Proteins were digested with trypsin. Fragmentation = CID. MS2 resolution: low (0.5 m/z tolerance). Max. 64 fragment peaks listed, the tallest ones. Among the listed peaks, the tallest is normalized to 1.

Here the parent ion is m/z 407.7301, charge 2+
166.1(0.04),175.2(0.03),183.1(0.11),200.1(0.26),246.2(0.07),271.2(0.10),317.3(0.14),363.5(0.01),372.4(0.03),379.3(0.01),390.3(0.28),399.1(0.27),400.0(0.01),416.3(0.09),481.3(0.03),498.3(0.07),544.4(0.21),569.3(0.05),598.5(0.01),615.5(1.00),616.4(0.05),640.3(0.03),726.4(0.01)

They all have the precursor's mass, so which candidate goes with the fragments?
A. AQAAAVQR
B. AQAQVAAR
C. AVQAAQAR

Result: B, AQAQVAAR. Matched b and y fragment ions: 7 for A, 13 for B and 5 for C.

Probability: 99%
Peak labels:
175.2 y_1
183.1 b_2-NH3
200.1 b_2
246.2 y_2
271.2 b_3
317.3 y_3
372.4 y_7++
416.3 y_4
481.3 b_5-NH3
498.3 b_5
544.4 y_5
569.3 b_6
615.5 y_6
616.4 y_6 13C
640.3 b_7